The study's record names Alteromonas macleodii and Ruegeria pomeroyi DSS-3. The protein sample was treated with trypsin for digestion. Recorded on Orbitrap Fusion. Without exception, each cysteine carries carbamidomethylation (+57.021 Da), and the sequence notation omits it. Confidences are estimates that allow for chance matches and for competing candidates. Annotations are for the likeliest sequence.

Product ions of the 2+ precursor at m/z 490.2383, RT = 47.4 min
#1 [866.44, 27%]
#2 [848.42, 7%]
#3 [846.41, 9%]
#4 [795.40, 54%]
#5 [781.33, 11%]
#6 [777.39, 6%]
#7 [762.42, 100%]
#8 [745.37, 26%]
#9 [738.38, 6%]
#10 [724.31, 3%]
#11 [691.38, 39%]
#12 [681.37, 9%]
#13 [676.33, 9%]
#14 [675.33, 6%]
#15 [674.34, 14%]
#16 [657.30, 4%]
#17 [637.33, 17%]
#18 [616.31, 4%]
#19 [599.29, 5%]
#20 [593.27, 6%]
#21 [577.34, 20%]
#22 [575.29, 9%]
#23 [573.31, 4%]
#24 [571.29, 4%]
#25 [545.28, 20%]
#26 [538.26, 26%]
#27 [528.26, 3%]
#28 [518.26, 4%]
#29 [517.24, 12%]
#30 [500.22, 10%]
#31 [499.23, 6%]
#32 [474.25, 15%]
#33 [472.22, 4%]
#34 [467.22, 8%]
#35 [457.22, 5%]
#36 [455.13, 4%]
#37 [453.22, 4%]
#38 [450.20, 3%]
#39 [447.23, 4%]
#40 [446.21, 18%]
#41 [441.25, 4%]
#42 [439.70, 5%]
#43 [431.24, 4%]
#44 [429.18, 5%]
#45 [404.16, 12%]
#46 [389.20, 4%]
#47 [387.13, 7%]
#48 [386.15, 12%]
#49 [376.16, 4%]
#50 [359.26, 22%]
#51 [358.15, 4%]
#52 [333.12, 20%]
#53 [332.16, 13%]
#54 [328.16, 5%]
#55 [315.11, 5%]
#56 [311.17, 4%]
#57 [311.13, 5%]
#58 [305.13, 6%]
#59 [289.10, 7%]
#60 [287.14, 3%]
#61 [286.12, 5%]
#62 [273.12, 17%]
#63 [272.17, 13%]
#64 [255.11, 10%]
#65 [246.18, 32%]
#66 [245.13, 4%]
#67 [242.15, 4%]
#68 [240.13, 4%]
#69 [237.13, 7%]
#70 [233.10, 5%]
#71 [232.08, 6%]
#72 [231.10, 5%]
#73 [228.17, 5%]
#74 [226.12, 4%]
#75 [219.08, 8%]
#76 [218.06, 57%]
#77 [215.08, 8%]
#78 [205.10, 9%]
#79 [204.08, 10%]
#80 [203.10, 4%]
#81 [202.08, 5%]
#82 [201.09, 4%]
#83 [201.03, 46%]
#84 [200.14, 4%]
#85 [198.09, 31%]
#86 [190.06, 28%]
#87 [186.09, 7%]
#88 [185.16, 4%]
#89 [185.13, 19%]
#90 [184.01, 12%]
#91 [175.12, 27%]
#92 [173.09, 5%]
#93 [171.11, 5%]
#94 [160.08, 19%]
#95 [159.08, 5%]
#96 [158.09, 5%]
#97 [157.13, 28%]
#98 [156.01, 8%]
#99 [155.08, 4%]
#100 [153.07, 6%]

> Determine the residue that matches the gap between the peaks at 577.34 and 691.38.
gap=114.04; residue=asparagine (N); residue mass=114.04

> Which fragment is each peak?
246.18 [y2]; 359.26 [y3]; 577.34 [y5]; 691.38 [y6]; 762.42 [y7]; 218.06 [b2]; 289.10 [b3]; 228.17 [y2-H2O]; 453.22 [y8-NH3++]; 190.06 [a2]; 255.11 [ANS-H2O internal]; 273.12 [ANS internal]; 315.11 [NSM-H2O internal]; 332.16 [SML internal]; 333.12 [NSM internal]; 404.16 [ANSM internal]; 446.21 [NSML internal]

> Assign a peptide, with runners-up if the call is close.
GCANSMLVK
Match probability: 0.99
Other possibilities: nothing close
Likely also present: LAGTVAYER (2+), giving 175.12 [y1]; 185.13 [b2]; 242.15 [b3]; 467.22 [y3]; 538.26 [y4]; 637.33 [y5]; 738.38 [y6]; 795.40 [y7]; 866.44 [y8]